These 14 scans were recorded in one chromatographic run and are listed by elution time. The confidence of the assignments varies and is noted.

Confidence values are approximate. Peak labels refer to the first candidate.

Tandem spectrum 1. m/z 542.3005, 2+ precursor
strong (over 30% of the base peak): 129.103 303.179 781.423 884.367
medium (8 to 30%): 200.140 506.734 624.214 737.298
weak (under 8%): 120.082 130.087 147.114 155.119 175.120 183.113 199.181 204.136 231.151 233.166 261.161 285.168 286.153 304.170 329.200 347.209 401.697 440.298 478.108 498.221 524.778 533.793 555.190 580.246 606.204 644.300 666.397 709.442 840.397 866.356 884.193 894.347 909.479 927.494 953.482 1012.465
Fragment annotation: y1 +R 175.120 | y2 +Q 303.179 | y5 +PED 644.300 | b4 440.298 | b6 +PE 666.397 | b7 +D 781.423 | b8 +Q 909.479 | y2-18 285.168 | y2-17 286.153 | y7-17 840.397 | y8-17 953.482 | a2 199.181 | prec-17(2+) 533.793
Hits: {"LIGRPEDQR": "firm, 99%"}

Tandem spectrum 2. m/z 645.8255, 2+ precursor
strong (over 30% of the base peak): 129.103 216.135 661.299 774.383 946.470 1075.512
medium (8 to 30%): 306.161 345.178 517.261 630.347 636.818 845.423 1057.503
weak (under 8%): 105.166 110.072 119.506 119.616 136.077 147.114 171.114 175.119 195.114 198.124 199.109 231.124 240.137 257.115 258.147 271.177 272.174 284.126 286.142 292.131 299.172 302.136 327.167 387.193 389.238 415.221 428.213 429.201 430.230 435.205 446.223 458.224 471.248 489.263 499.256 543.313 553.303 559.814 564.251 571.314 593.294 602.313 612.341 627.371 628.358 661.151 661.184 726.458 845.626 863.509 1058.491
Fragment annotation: no ion series assigned
Hits: unassigned

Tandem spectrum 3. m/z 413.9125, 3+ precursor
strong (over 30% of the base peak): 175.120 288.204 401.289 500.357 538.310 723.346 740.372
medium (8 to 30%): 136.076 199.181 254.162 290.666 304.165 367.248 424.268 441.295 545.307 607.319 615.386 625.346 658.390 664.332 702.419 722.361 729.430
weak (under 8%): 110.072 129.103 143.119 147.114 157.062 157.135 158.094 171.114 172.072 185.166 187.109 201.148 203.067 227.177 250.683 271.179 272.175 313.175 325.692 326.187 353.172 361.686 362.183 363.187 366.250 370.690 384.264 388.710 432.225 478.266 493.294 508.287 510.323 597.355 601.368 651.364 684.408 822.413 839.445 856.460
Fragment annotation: y1 +R 175.120 | y2 +L 288.204 | y3 +L 401.289 | y3(2+) 201.148 | y4 +V 500.357 | y4(2+) 250.683 | y5 +D 615.386 | y6 +S 702.419 | b2 +RP 254.162 | b3 +L 367.248 | b4 +G 424.268 | b5 +N 538.310 | b6 +S 625.346 | b6(2+) 313.175 | b7 +D 740.372 | b7(2+) 370.690 | b8 +V 839.445 | y1-17 158.094 | y2-17 271.179 | y3-17 384.264 | y6-18 684.408 | y8-17 856.460 | b7-18 722.361 | b7-17 723.346 | b7-18(2+) 361.686 | b8-17 822.413 | LG-28 internal 143.119 | LG internal 171.114 | GN internal 172.072 | LL-28 internal 199.181 | SD internal 203.067 | LL internal 227.177
Hits: {"RPLGNSDVLLR": "fair, 75%"}

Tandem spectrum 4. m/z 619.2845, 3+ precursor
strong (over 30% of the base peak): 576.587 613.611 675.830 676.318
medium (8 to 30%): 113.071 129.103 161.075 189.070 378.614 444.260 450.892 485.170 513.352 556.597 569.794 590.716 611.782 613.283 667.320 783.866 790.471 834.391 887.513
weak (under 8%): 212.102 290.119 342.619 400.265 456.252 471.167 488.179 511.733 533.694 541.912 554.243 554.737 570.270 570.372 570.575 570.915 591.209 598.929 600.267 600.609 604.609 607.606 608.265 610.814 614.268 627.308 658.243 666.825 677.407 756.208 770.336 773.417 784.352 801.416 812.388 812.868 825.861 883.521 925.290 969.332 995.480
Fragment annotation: y3 +RPK 400.265 | y4 +I 513.352 | y7 +PNY 887.513 | y7(2+) 444.260 | y10(2+) +D(ca)VN 627.308 | y11(2+) +P 675.830 | y13(2+) +TD 783.866 | y14(2+) +T 834.391 | y14(3+) 556.597 | b2 +GM 189.070 | b3 +T 290.119 | b9 969.332 | y1-18 129.103 | y11-18(2+) 666.825 | y11-17(2+) 667.320 | b5-18 488.179 | a2 161.075 | prec-18(3+) 613.283 | prec-17(3+) 613.611 | NP internal 212.102
Hits: {"GMTTDPDVNPNYIRPK with a calcium ion in place of two protons (+37.947 Da) (unlocalised)": "good, 90%"}

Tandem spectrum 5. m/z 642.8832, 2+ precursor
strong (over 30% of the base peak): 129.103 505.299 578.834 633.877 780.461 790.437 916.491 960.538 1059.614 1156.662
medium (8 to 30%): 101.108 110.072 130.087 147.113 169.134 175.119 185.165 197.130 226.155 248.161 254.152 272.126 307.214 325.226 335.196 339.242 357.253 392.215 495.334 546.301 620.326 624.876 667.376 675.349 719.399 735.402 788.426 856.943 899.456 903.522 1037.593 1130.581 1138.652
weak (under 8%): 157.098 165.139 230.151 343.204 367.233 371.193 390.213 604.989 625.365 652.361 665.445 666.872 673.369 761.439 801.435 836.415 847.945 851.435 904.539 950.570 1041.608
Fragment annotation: y1 +K 147.113 | y2 +T 248.161 | y3 +S 335.196 | y4 +G 392.215 | y5 +L 505.299 | y6 +D 620.326 | y7 +V 719.399 | y8 +A 790.437 | y9 +L 903.522 | y10 +G 960.538 | y11 +V 1059.614 | y12 +P 1156.662 | y12(2+) 578.834 | b2 +KP 226.155 | b3 +V 325.226 | b5 +GL 495.334 | b7 +AV 665.445 | b8 +D 780.461 | b10 +LG 950.570 | b11 +S 1037.593 | b12 +T 1138.652 | y1-18 129.103 | y1-17 130.087 | y2-18 230.151 | y11-18 1041.608 | b3-18 307.214 | a1 101.108 | prec-18(2+) 633.877 | VG internal 157.098 | PV-28 internal 169.134 | PV internal 197.130 | PVG internal 254.152 | PVGL internal 367.233
Hits: {"KPVGLAVDLGSTK": "fair, 75%"}

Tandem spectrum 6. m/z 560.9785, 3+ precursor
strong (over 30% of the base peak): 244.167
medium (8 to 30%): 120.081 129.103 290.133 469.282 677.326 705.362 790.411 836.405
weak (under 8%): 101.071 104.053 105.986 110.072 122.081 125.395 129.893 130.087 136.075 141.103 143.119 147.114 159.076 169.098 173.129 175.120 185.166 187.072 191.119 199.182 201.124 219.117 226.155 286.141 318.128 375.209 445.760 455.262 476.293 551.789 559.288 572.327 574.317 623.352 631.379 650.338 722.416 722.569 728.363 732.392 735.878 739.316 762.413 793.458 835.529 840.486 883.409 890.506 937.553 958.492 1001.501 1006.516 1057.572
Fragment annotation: y1 +K 147.114 | y5 623.352 | y6 +V 722.416 | y7 +A 793.458 | y8 +P 890.506 | y8(2+) 445.760 | b5 677.326 | b6 +L 790.411 | b8 +PA 958.492 | b9 +V 1057.572 | y1-18 129.103 | y1-17 130.087 | b2-17(2+) 120.081 | a6 762.413 | immonium Y 136.075
Hits: {"VRYEELPAVFSNKK at M+1": "good, 90%"}

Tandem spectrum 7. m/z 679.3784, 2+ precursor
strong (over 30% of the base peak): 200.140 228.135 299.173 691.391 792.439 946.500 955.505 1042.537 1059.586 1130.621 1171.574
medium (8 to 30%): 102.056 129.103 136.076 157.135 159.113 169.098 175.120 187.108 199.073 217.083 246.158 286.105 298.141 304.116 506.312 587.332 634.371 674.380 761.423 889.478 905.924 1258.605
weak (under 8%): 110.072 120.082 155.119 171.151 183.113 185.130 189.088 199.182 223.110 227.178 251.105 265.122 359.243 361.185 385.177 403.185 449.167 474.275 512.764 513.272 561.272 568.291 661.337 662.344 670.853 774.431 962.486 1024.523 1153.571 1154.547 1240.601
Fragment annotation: y1 +R 175.120 | y3 +AD 361.185 | y6 +SII 674.380 | y7 +S 761.423 | y8 +Q 889.478 | y9 +G 946.500 | y10 +I 1059.586 | y11 +A 1130.621 | b2 +NI 228.135 | b3 +A 299.173 | a2 200.140
Hits: {"NIAIGQSSIIADR": "firm, 99%"}

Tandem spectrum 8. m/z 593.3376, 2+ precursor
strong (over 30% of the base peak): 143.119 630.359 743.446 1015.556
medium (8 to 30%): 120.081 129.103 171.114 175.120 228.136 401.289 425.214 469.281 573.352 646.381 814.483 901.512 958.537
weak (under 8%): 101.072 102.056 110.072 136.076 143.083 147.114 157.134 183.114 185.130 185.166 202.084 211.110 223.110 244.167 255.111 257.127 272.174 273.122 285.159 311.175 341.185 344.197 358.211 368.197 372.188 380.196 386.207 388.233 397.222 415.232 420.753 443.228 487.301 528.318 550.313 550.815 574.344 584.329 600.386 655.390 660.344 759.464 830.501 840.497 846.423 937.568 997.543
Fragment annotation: y1 +R 175.120 | y3 +LL 401.289 | y6 +GGD 630.359 | y7 +I 743.446 | y8 +A 814.483 | y9 +S 901.512 | y10 +G 958.537 | y11 +G 1015.556 | b2 +GL 171.114 | b3 +G 228.136 | b4 +G 285.159 | b5 +S 372.188 | b6 +A 443.228 | y11-18 997.543 | b6-18 425.214 | a2 143.119 | a5 344.197 | a6 415.232 | prec-18(2+) 584.329 | AI-28 internal 157.134 | AI internal 185.130 | GGS internal 202.084 | GGSA internal 273.122
Hits: {"GLGGSAIGGDLLR": "firm, 99%"}

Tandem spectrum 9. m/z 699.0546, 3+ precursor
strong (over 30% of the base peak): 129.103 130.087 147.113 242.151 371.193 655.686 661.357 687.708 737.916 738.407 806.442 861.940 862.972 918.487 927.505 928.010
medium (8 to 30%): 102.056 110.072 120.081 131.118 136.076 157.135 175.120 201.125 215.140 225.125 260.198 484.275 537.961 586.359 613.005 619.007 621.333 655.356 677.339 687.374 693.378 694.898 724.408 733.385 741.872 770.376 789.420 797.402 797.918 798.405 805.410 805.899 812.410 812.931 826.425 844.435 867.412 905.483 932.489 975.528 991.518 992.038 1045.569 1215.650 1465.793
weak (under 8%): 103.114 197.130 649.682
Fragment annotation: no ion series assigned
Hits: unidentified

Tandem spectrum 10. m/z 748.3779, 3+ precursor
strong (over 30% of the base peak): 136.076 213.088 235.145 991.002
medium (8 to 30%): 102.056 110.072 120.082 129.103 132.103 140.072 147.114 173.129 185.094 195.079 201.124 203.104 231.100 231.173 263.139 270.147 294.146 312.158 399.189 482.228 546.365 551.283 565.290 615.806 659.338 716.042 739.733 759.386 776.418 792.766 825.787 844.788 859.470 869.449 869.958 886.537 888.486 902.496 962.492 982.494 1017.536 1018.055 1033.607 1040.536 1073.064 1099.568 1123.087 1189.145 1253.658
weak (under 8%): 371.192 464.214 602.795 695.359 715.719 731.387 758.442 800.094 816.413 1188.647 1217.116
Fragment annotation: y1 +K 147.114 | y5 546.365 | y13(2+) 776.418 | y16(2+) +GEW 962.492 | y17(2+) +G 991.002 | y18(2+) +V 1040.536 | b2 +YV 263.139 | y1-18 129.103 | y4-17(2+) 201.124 | y17-17(2+) 982.494 | a2 235.145 | immonium E 102.056 | immonium Y 136.076
Hits: {"YVGGEWNT(fo)IYKDWGKTAVK": "speculative, 20%", "YVGGEWNTIYK(fo)DWGKTAVK": "speculative, 10%"}
The peaks do not settle the modification site.

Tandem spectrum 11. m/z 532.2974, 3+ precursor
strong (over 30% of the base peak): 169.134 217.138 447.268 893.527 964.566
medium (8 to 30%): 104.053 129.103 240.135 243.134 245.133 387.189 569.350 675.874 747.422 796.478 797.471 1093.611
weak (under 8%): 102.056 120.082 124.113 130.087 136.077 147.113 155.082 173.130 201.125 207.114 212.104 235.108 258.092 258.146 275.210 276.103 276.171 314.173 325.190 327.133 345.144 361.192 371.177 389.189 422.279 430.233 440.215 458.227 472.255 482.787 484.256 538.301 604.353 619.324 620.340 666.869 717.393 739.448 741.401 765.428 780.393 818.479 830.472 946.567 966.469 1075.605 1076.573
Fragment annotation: y1 +K 147.113 | y2 +K 275.210 | y3 +F 422.279 | y4 +F 569.350 | y6 +GL 739.448 | y7 +G 796.478 | y8 +P 893.527 | y8(2+) 447.268 | y9 +A 964.566 | y9(2+) 482.787 | y10 +E 1093.611 | y13(2+) +GSI 675.874 | y14(2+) +M 741.401 | b2 +LM 245.133 | b4 +GS 389.189 | y1-18 129.103 | y1-17 130.087 | y10-18 1075.605 | y10-17 1076.573 | y10-18(2+) 538.301 | y13-18(2+) 666.869 | b4-18 371.177 | b5-18 484.256 | a2 217.138 | a4 361.192 | PG internal 155.082 | SI-28 internal 173.130 | SI internal 201.125 | PGG internal 212.104 | GSI-18 internal 240.135 | IE internal 243.134 | MGS-18 internal 258.092 | GSI internal 258.146 | MGS internal 276.103 | FK internal 276.171 | IEA internal 314.173 | PGGL internal 325.190 | GSIE internal 387.189 | PGGLF internal 472.255 | PGGLFF internal 619.324 | immonium E 102.056 | immonium M 104.053 | immonium F 120.082
Hits: {"LMGSIEAPGGLFFKK": "firm, 99%"}

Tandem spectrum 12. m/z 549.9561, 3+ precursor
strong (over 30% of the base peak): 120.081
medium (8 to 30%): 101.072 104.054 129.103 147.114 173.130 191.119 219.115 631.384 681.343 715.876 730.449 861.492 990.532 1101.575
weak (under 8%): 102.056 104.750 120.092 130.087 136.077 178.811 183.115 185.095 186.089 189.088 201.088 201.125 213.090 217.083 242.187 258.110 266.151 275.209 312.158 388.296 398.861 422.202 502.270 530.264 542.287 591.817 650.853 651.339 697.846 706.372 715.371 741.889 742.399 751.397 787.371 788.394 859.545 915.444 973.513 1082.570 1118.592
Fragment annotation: y1 +K 147.114 | y2 +K 275.209 | y3 +L 388.296 | y5 +NE 631.384 | y6 +V 730.449 | y7 +M 861.492 | y8 +E 990.532 | y9 +Q 1118.592 | y11(2+) +T(-h2o)V 650.853 | y12(2+) +E 715.371 | b2 +FA 219.115 | b5 +ET(-h2o)V 530.264 | b7 +QE 787.371 | y1-18 129.103 | y1-17 130.087 | y8-17 973.513 | y9-17 1101.575 | y12-18(2+) 706.372 | y13-18(2+) 741.889 | a2 191.119 | a5 502.270 | T(-h2o)V internal 183.115 | AE internal 201.088 | LK internal 242.187 | QE internal 258.110 | ET(-h2o)V internal 312.158 | immonium Q 101.072 | immonium E 102.056 | immonium M 104.054 | immonium F 120.081
Hits: {"FAET(-h2o)VQEMVNELKK": "good, 85%"}

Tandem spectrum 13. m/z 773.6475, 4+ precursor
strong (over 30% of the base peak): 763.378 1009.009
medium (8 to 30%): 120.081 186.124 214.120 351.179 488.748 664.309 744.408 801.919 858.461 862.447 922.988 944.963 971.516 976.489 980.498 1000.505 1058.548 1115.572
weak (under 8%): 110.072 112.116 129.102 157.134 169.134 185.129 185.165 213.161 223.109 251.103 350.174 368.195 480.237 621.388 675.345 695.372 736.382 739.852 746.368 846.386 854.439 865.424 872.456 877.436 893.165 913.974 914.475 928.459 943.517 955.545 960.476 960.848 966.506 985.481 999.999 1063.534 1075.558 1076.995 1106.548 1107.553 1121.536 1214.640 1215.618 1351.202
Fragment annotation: y5 675.345 | y12(2+) 744.408 | y14(2+) +VD(me) 858.461 | y15(2+) +E 922.988 | y16(2+) +D 980.498 | y17(2+) +G 1009.009 | y18(2+) +V 1058.548 | y19(2+) +N 1115.572 | y21(2+) +VV 1214.640 | y24(3+) +PSE 914.475 | b2 +VN 214.120 | b3 +H 351.179 | b6 +PSE 664.309 | b7 +V 763.378 | b8 +V 862.447 | b9 +N 976.489 | b9(2+) 488.748 | b10 +V 1075.558 | y1-18 129.102 | y15-18(2+) 913.974 | y17-18(2+) 999.999 | y17-17(2+) 1000.505 | b9-17(2+) 480.237 | a2 186.124 | VL-28 internal 185.165 | VL internal 213.161 | immonium H 110.072
Hits: {"VNHPSEVVNVGDEVD(me)VMVLRVDRENEK": "speculative, 25%", "VNHPSEVVNVGDE(me)VDVMVLRVDRENEK": "speculative, 10%"}
The peaks do not settle the modification site.

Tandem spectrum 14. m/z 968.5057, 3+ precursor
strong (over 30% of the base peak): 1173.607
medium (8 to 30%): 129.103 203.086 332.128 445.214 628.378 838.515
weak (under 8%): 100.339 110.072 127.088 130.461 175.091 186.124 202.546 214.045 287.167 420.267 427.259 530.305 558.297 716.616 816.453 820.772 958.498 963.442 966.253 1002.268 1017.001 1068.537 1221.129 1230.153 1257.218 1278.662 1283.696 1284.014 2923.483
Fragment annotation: y8 816.453 | y21(2+) 1068.537 | y23(2+) +PL 1173.607 | y24(2+) +L 1230.153 | b2 +AM 203.086 | b3 +E 332.128 | b4 +L 445.214 | b5 +L 558.297 | a2 175.091 | a5 530.305
Hits: {"AMELLPLGPVMIIDTAGLDDTGELGALR plus a sodium ion in place of a proton (+21.982 Da), site not determined": "tentative, 40%"}

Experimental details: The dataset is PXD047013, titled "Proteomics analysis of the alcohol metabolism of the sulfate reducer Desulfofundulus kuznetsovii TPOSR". The biological material was derived from Desulfofundulus sp. TPOSR. Conditions of this sample: strain: TPOSR (DSM 110707); genome: GCF_011393055.1; material: cells; treatment: lactate (20 mM) as electron donor; time: mid-exponential phase. Digestion: trypsin. Spectra from Orbitrap Exploris 480, fragmentation method HCD.